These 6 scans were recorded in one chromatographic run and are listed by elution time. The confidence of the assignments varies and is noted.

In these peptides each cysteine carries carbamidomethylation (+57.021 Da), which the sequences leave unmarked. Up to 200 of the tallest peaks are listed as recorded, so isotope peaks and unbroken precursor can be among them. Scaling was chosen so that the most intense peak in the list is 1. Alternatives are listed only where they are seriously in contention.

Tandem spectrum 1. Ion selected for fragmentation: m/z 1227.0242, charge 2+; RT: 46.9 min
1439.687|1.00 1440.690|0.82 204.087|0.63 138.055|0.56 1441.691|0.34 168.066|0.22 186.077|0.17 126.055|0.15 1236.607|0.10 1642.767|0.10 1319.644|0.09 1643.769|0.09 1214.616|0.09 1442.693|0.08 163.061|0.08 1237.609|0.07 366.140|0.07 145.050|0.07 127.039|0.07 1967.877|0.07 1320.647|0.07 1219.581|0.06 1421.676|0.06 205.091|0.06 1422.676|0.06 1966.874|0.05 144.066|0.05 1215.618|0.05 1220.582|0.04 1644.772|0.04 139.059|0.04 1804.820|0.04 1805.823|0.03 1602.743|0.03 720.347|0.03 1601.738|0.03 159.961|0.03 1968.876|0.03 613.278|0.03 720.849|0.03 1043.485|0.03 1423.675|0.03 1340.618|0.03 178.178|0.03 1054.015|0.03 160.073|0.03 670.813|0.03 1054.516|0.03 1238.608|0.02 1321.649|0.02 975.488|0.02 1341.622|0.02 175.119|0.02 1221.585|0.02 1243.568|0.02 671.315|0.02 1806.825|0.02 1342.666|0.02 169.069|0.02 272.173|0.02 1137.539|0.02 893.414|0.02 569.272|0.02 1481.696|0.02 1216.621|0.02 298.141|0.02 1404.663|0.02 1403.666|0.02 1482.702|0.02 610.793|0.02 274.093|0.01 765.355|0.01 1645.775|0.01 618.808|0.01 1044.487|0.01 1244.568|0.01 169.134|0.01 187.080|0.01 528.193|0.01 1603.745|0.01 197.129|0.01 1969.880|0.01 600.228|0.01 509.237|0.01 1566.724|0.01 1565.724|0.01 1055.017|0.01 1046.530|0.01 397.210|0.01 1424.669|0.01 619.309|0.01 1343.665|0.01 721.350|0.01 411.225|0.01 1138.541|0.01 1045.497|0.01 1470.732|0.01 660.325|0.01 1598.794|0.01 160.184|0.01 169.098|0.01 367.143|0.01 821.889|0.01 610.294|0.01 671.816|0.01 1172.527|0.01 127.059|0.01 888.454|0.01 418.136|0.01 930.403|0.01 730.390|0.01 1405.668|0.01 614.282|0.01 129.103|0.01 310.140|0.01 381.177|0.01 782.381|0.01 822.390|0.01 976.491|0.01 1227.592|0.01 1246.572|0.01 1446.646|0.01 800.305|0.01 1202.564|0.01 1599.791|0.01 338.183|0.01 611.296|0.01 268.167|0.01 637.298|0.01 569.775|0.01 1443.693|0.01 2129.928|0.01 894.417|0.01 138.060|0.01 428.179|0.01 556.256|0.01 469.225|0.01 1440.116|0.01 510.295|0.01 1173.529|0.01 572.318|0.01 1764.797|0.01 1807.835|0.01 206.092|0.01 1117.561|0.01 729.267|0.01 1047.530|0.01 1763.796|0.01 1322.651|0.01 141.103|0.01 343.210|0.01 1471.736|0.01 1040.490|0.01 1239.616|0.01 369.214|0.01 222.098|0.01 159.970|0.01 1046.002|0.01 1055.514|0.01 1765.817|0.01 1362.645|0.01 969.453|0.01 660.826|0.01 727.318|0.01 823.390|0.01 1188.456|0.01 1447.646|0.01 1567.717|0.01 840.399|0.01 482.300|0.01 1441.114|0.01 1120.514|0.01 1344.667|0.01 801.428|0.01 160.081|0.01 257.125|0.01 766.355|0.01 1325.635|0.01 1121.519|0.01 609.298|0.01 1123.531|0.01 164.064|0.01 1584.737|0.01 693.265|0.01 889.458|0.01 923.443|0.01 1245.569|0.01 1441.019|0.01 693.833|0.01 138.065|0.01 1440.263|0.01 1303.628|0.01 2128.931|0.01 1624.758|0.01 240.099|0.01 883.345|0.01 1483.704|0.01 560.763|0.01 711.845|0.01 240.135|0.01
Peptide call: VPAELN(+1216.42)GSMYR (0.90)
Modified residues: an N-glycan of composition HexNAc2Hex5 on N6 | Observed mass: 2452.034 Da
Interpreted peaks:
- HexNAc fragment oxonium, 138.055
- HexNAc fragment oxonium 13C, 139.059
- internal-PA-28, 141.103
- HexNAc fragment oxonium, 144.066
- HexNAc-2H2O oxonium, 168.066
- HexNAc-2H2O oxonium 13C, 169.069
- internal-PA, 169.098
- a2, 169.134
- y1, 175.119
- HexNAc-H2O oxonium, 186.077
- HexNAc-H2O oxonium 13C, 187.080
- b2, 197.129
- HexNAc oxonium, 204.087
- HexNAc oxonium 13C, 205.091
- HexNAc oxonium 13C2, 206.092
- y5-18^2, 298.141
- HexHexNAc oxonium, 366.140
- HexHexNAc oxonium 13C, 367.143
- a4, 369.214
- b4, 397.210
- internal-PAEL, 411.225
- Hex2HexNAc oxonium, 528.193
- y10^2, 569.272
- y10^2 13C, 569.775
- y5, 613.278
- y5 13C, 614.282
- Y0^2, 618.808
- Y0^2 13C, 619.309
- Y1^2, 720.347
- Y1^2 13C, 720.849
- Y1^2 13C2, 721.350
- y10, 1137.539
- y10 13C, 1138.541
- Y0, 1236.607
- Y0 13C, 1237.609
- Y0 13C2, 1238.608
- Y0 13C3, 1239.616
- Y1, 1439.687
- Y1 13C, 1440.690
- Y1 13C2, 1441.691
- Y1 13C3, 1442.693
- Y2, 1642.767
- Y2 13C, 1643.769
- Y2 13C2, 1644.772
- Y2 13C3, 1645.775
- Y3, 1804.820
- Y3 13C, 1805.823
- Y3 13C2, 1806.825
- Y3 13C3, 1807.835
- Y4, 1966.874
- Y4 13C, 1967.877
- Y4 13C2, 1968.876
- Y4 13C3, 1969.880

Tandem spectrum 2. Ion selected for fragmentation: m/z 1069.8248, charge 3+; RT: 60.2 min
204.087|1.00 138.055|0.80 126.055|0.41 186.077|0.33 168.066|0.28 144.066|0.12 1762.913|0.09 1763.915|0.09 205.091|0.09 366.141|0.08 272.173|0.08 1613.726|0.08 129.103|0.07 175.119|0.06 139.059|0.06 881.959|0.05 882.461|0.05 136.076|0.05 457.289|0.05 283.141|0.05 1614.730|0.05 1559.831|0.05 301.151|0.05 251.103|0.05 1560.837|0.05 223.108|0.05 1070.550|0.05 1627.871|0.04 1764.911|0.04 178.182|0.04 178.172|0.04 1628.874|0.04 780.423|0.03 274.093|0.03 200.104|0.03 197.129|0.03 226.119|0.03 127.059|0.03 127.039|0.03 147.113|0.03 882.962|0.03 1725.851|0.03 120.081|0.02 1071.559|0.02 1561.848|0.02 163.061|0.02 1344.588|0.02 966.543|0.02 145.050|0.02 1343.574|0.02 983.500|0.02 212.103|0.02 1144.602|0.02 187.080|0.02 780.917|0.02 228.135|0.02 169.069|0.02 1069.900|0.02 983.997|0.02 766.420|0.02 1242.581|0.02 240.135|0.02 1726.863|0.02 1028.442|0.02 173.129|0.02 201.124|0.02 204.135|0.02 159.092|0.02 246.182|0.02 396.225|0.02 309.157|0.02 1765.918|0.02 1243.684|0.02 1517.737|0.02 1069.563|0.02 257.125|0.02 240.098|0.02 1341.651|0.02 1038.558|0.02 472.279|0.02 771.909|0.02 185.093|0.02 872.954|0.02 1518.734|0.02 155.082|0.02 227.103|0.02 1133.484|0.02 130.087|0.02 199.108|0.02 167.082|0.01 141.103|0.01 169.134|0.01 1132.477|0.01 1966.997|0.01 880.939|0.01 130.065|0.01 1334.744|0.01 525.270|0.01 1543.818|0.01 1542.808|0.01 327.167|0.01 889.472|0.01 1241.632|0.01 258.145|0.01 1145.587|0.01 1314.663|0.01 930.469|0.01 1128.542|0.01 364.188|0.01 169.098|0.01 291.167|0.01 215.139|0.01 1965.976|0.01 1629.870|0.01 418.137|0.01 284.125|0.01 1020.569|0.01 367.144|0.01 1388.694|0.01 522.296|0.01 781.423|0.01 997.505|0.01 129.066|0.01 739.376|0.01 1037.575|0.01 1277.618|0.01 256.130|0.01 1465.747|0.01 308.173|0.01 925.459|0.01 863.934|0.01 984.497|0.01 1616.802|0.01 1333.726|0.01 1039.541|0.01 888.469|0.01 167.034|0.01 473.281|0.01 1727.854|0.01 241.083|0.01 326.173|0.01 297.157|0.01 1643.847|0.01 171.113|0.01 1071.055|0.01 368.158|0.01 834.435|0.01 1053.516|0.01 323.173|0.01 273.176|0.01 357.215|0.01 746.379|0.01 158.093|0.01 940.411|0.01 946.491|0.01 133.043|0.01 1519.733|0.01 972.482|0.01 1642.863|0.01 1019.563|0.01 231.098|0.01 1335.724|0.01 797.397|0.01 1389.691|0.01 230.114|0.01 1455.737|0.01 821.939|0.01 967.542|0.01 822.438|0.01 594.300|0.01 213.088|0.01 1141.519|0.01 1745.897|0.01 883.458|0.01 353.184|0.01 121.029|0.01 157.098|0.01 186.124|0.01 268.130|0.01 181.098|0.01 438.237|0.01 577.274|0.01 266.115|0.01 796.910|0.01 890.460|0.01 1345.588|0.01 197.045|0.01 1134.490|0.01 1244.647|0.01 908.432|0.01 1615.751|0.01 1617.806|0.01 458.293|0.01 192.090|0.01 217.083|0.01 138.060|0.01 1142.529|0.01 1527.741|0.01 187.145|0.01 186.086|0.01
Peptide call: LGHTNASIMLFEVK with an N-glycan of about 1648 Da, composition not settled (0.90)
Observed mass: 3206.453 Da
Interpreted peaks:
- F immonium, 120.081
- y1-18, 129.103
- y1-17, 130.087
- HexNAc fragment oxonium, 138.055
- HexNAc fragment oxonium 13C, 139.059
- HexNAc fragment oxonium, 144.066
- y1, 147.113
- HexNAc-2H2O oxonium, 168.066
- HexNAc-2H2O oxonium 13C, 169.069
- internal-SI-28, 173.129
- HexNAc-H2O oxonium, 186.077
- HexNAc-H2O oxonium 13C, 187.080
- internal-SI, 201.124
- HexNAc oxonium, 204.087
- HexNAc oxonium 13C, 205.091
- y2, 246.182
- y3-18, 357.215
- HexHexNAc oxonium, 366.141
- HexHexNAc oxonium 13C, 367.144
- y4, 522.296
- y6, 766.420
- Y0^2, 780.423
- Y1^2, 881.959
- Y1^2 13C, 882.461
- Y1^2 13C2, 882.962
- Y1^2 13C3, 883.458
- y8, 966.543
- y8 13C, 967.542
- Y2^2, 983.500
- Y2^2 13C, 983.997
- Y2^2 13C2, 984.497
- y9, 1037.575
- b10, 1038.558
- b12, 1314.663
- Y0, 1559.831
- Y0 13C, 1560.837
- Y0 13C2, 1561.848
- Y1, 1762.913
- Y1 13C, 1763.915
- Y1 13C2, 1764.911
- Y1 13C3, 1765.918
- Y2, 1965.976

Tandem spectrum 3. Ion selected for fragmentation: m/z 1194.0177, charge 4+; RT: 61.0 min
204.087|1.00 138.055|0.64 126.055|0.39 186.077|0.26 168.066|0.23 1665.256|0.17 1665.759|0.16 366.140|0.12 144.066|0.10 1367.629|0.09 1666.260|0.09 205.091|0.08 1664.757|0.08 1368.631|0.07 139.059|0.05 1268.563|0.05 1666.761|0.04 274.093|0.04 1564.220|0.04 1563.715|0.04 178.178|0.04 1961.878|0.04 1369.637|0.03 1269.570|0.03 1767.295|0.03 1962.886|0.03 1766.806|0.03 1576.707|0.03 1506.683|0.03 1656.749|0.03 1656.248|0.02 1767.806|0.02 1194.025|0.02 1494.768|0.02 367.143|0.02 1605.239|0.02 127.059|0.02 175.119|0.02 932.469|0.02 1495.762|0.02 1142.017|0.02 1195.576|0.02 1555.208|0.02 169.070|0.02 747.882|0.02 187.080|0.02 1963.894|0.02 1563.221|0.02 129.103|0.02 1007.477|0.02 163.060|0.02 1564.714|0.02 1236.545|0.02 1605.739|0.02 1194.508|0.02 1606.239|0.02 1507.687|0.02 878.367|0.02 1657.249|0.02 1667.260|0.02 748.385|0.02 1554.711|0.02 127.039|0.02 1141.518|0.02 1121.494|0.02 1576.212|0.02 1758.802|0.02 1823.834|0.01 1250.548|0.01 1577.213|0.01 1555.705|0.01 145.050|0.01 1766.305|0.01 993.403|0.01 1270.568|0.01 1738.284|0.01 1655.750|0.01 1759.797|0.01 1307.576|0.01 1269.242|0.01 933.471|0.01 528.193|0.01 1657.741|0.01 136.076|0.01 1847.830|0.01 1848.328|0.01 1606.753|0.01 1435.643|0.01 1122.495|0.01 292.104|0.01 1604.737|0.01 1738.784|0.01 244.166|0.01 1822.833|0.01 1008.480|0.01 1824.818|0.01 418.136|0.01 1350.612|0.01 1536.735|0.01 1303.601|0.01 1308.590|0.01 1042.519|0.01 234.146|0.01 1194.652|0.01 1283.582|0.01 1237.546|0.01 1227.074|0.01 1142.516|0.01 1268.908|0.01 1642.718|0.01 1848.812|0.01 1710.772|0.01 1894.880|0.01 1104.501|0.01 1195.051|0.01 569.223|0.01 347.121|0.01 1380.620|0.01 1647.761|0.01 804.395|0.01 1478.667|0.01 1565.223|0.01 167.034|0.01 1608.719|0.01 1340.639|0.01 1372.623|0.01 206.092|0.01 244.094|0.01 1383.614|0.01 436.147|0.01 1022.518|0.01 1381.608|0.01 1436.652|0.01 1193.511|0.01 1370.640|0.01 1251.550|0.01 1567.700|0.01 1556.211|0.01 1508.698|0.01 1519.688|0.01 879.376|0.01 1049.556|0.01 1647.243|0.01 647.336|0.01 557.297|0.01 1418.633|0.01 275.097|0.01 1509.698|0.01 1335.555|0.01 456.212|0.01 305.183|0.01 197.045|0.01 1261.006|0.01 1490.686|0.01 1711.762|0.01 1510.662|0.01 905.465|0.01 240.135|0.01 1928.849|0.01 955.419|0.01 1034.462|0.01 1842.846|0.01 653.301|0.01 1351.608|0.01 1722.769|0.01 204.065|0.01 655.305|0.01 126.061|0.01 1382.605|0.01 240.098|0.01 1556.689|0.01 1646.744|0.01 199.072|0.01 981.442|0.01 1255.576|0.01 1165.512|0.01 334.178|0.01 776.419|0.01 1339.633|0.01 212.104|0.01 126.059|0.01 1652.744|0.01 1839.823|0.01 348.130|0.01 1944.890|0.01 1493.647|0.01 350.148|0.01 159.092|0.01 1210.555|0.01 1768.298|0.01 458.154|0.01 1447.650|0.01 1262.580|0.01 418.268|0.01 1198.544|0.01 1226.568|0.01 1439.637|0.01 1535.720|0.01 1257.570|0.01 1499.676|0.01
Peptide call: IGYWNEDDKFVPAATDAQAGGDNSSVQNR with an N-glycan of about 1648 Da, composition not settled (0.90)
Observed mass: 4772.042 Da
Interpreted peaks:
- Y immonium, 136.076
- HexNAc fragment oxonium, 138.055
- HexNAc fragment oxonium 13C, 139.059
- HexNAc fragment oxonium, 144.066
- HexNAc-2H2O oxonium, 168.066
- HexNAc-2H2O oxonium 13C, 169.070
- y1, 175.119
- HexNAc-H2O oxonium, 186.077
- HexNAc-H2O oxonium 13C, 187.080
- HexNAc oxonium, 204.087
- HexNAc oxonium 13C, 205.091
- HexNAc oxonium 13C2, 206.092
- internal-PAA, 240.135
- internal-NE, 244.094
- internal-YW, 350.148
- HexHexNAc oxonium, 366.140
- HexHexNAc oxonium 13C, 367.143
- internal-PAATD, 456.212
- Hex2HexNAc oxonium, 528.193
- b7, 878.367
- b7 13C, 879.376
- b8, 993.403
- b9, 1121.494
- b9 13C, 1122.495
- p^4, 1194.025
- b10-18, 1250.548
- b10-18 13C, 1251.550
- b10, 1268.563
- b10 13C, 1269.570
- b10 13C2, 1270.568
- a11, 1339.633
- a11 13C, 1340.639
- b11, 1367.629
- b11 13C, 1368.631
- b11 13C2, 1369.637
- b11 13C3, 1370.640
- y28^2, 1506.683
- Y0^2, 1563.221
- Y0^2 13C, 1563.715
- Y0^2 13C2, 1564.220
- Y0^2 13C3, 1564.714
- Y1^2, 1664.757
- Y1^2 13C, 1665.256
- Y1^2 13C2, 1665.759
- Y1^2 13C3, 1666.260
- y18, 1758.802
- y18 13C, 1759.797
- Y2^2, 1766.305
- Y2^2 13C, 1766.806
- Y2^2 13C2, 1767.295
- Y2^2 13C3, 1767.806
- b16, 1822.833
- b16 13C, 1823.834

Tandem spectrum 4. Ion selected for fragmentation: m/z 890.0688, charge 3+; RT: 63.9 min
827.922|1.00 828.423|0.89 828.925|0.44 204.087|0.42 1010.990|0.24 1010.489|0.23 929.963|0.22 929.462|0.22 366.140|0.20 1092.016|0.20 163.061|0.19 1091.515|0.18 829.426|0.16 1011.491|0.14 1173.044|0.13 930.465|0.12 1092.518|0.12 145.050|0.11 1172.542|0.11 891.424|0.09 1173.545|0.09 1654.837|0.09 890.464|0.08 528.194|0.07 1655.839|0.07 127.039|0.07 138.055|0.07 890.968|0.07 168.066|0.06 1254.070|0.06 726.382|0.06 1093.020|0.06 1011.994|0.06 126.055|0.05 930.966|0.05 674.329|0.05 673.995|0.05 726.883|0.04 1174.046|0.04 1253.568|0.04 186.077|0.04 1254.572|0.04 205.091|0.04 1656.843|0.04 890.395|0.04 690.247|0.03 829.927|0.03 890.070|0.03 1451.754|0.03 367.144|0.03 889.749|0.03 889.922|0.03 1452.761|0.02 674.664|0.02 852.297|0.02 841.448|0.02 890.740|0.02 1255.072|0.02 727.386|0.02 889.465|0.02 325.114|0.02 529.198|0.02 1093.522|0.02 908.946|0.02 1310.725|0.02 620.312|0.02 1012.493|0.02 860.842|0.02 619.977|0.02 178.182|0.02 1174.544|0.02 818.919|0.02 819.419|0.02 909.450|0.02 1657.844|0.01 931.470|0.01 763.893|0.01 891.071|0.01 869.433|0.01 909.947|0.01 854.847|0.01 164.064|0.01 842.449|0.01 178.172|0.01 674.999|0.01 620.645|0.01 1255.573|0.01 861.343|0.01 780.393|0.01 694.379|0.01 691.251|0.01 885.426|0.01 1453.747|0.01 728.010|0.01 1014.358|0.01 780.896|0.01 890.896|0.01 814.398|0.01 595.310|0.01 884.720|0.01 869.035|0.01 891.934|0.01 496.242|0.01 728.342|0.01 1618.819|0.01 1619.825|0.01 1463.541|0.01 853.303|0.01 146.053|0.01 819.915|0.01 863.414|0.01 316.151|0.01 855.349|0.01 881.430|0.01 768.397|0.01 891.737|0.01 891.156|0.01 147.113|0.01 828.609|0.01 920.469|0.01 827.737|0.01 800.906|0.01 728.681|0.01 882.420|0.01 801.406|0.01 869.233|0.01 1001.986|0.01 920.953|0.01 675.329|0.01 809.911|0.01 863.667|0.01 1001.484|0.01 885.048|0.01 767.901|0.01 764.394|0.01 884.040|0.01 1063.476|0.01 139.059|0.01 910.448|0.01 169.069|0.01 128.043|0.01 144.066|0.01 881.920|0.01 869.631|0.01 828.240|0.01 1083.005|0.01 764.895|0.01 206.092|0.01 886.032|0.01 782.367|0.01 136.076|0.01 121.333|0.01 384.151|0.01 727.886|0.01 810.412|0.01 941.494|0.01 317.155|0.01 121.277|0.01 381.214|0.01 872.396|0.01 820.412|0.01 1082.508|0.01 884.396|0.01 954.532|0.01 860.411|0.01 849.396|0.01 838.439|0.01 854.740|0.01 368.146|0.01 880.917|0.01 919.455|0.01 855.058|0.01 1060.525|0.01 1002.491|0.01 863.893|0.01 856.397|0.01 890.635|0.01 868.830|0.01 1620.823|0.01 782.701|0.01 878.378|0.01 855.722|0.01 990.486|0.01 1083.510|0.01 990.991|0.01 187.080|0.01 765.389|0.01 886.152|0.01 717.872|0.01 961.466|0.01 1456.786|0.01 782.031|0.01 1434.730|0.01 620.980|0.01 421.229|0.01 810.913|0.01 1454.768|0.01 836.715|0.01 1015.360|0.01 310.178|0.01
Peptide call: no reliable match
Observed mass: 2667.185 Da

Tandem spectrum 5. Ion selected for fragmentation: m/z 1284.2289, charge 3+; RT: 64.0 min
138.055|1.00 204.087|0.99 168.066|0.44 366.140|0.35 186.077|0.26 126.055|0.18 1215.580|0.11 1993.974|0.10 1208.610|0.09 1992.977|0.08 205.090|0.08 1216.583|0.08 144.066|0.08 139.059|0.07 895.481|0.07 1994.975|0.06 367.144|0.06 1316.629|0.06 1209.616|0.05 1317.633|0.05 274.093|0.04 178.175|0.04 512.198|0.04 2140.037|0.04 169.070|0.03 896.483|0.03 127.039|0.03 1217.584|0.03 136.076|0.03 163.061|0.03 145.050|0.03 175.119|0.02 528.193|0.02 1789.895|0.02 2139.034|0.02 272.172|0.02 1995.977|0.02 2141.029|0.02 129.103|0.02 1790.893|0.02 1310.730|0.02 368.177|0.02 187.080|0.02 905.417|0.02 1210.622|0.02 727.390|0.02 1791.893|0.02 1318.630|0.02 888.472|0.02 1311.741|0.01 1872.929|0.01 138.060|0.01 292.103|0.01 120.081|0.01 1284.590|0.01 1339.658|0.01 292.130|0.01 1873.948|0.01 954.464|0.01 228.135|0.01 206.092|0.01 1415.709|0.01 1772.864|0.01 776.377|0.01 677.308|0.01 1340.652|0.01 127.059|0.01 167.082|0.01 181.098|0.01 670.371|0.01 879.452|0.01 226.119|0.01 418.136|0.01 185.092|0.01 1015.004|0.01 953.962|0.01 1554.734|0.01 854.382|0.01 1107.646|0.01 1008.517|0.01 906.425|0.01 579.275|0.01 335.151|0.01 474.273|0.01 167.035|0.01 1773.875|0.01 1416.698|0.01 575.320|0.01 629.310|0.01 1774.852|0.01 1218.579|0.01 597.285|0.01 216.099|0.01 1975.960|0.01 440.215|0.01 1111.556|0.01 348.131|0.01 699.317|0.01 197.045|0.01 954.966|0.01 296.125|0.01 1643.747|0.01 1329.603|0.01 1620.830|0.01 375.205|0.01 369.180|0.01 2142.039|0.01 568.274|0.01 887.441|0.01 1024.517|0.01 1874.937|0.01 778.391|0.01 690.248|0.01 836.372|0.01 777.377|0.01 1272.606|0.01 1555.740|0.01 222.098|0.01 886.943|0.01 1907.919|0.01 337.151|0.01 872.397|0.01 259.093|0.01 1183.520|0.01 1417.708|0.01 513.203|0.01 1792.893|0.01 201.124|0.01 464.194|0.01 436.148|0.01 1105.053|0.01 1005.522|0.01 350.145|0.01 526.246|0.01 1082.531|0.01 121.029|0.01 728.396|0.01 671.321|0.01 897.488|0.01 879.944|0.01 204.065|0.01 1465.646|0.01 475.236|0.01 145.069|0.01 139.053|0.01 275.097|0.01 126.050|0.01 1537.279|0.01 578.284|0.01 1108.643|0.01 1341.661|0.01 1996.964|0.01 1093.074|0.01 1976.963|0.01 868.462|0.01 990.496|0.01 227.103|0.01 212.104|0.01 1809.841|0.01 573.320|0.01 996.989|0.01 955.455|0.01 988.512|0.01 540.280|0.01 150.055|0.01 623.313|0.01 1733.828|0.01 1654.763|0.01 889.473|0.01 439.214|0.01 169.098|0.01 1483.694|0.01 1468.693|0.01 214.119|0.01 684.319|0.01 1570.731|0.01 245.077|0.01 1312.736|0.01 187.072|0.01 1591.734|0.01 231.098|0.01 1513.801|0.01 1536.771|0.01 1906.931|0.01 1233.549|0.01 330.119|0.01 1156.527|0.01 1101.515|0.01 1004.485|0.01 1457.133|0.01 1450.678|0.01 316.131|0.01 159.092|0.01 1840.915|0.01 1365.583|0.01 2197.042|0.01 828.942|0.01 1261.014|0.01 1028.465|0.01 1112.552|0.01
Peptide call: FLNVTPNVEVNVECR, glycosylated (about 2061 Da of glycan, composition uncertain) (0.90)
Observed mass: 3849.665 Da
Interpreted peaks:
- F immonium, 120.081
- HexNAc fragment oxonium, 138.055
- HexNAc fragment oxonium 13C, 139.059
- HexNAc fragment oxonium, 144.066
- HexNAc fragment oxonium 13C, 145.069
- HexNAc-2H2O oxonium, 168.066
- HexNAc-2H2O oxonium 13C, 169.070
- y1, 175.119
- HexNAc-H2O oxonium, 186.077
- HexNAc-H2O oxonium 13C, 187.080
- internal-VT, 201.124
- HexNAc oxonium, 204.087
- HexNAc oxonium 13C, 205.090
- HexNAc oxonium 13C2, 206.092
- internal-PN, 212.104
- internal-NV, 214.119
- internal-LN, 228.135
- HexHexNAc oxonium, 366.140
- HexHexNAc oxonium 13C, 367.144
- internal-PNVE, 440.215
- HexHexNAcFuc oxonium, 512.198
- HexHexNAcFuc oxonium 13C, 513.203
- Hex2HexNAc oxonium, 528.193
- y5, 677.308
- y6, 776.377
- y6 13C, 777.377
- y7, 905.417
- y7 13C, 906.425
- y10, 1215.580
- y10 13C, 1216.583
- y10 13C2, 1217.584
- y10 13C3, 1218.579
- y11, 1316.629
- y11 13C, 1317.633
- y11 13C2, 1318.630
- y12, 1415.709
- Y0, 1789.895
- Y0 13C, 1790.893
- Y0 13C2, 1791.893
- Y0 13C3, 1792.893
- Y1, 1992.977
- Y1 13C, 1993.974
- Y1 13C2, 1994.975
- Y1 13C3, 1995.977
- Y1+Fuc, 2139.034
- Y1+Fuc 13C, 2140.037
- Y1+Fuc 13C2, 2141.029
- Y1+Fuc 13C3, 2142.039

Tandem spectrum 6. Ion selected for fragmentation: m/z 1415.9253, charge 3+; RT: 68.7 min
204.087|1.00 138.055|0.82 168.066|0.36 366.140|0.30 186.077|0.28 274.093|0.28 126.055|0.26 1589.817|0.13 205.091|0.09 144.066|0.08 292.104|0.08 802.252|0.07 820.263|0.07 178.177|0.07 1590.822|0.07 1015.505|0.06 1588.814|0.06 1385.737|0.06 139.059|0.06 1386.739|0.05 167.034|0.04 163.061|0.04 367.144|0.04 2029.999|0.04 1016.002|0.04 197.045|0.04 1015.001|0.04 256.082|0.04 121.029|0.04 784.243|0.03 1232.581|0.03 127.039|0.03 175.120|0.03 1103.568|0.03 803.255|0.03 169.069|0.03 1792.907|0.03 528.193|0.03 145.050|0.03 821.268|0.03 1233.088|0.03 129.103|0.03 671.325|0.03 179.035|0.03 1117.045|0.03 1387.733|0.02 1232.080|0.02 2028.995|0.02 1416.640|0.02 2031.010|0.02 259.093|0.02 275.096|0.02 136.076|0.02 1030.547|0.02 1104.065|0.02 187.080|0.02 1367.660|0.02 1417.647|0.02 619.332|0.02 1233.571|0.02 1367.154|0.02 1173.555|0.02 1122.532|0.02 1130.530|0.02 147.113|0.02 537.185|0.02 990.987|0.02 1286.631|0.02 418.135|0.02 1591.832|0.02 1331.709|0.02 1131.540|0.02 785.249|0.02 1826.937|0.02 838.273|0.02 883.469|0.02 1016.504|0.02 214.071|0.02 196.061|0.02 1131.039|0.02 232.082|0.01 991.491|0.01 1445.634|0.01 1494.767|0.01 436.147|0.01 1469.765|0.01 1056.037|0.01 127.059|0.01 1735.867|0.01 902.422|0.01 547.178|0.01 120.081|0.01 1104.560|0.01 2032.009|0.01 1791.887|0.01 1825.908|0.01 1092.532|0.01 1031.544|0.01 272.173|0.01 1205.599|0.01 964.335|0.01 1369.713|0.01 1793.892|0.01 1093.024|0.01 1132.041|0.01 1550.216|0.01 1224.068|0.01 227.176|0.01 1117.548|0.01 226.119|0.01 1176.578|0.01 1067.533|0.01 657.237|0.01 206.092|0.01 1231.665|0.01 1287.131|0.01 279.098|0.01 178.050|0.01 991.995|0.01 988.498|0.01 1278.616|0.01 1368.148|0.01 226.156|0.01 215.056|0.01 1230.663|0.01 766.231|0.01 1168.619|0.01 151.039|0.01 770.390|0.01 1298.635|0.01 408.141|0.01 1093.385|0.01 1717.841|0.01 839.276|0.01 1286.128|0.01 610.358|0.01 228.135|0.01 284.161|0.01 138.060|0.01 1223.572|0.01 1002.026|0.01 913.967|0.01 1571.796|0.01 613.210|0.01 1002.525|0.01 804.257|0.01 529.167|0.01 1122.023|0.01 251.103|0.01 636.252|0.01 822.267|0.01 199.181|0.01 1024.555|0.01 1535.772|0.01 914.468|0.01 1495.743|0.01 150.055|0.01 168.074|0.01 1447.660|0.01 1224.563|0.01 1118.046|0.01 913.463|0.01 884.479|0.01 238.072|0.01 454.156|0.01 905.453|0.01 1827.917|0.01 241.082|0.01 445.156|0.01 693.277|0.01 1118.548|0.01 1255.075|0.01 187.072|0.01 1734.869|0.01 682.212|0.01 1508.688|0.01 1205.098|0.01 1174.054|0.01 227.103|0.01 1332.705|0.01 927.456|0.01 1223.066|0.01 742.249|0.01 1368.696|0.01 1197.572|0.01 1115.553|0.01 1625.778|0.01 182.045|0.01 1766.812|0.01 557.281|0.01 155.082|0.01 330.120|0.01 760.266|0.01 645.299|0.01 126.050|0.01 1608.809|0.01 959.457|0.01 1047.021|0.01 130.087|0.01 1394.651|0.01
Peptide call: NTDGTYNYTSLFLVNSSAHR, glycosylated (about 1986 Da of glycan, composition uncertain) (0.90)
Observed mass: 4244.754 Da
Interpreted peaks:
- F immonium, 120.081
- Y immonium, 136.076
- HexNAc fragment oxonium, 138.055
- HexNAc fragment oxonium 13C, 139.059
- HexNAc fragment oxonium, 144.066
- HexNAc-2H2O oxonium, 168.066
- HexNAc-2H2O oxonium 13C, 169.069
- y1, 175.120
- HexNAc-H2O oxonium, 186.077
- HexNAc-H2O oxonium 13C, 187.080
- HexNAc oxonium, 204.087
- HexNAc oxonium 13C, 205.091
- HexNAc oxonium 13C2, 206.092
- NeuAc-H2O oxonium, 274.093
- NeuAc-H2O oxonium 13C, 275.096
- NeuAc oxonium, 292.104
- HexHexNAc oxonium, 366.140
- HexHexNAc oxonium 13C, 367.144
- Hex2HexNAc oxonium, 528.193
- HexHexNAcNeuAc oxonium, 657.237
- y6, 671.325
- y7, 770.390
- y8, 883.469
- y8 13C, 884.479
- y9, 1030.547
- y9 13C, 1031.544
- Y0^2, 1130.530
- Y0^2 13C, 1131.039
- Y0^2 13C2, 1131.540
- Y0^2 13C3, 1132.041
- y11, 1230.663
- y11 13C, 1231.665
- Y1^2, 1232.080
- Y1^2 13C, 1232.581
- Y1^2 13C2, 1233.088
- y12, 1331.709
- y12 13C, 1332.705
- y13, 1494.767

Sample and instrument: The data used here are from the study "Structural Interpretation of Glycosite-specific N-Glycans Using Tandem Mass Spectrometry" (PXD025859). The study develops StrucGP, an algorithm for interpreting site-specific N-glycan structures on intact glycopeptides from tandem mass spectra. Intact glycopeptides from mouse brain, Drosophila cells and a mixture of four standard glycoproteins were analysed, using different combinations of desalting and enrichment columns and exoglycosidase digestions (sialidase, fucosidase, hexosaminidase, galactosidase) to validate the structure assignments. Experimental condition: organism: Mus musculus; material: brain; treatment: untreated; extract: MAX glycopeptide enrichment. Digestion enzyme: trypsin. The instrument was Orbitrap Fusion Lumos, and the fragmentation method was HCD.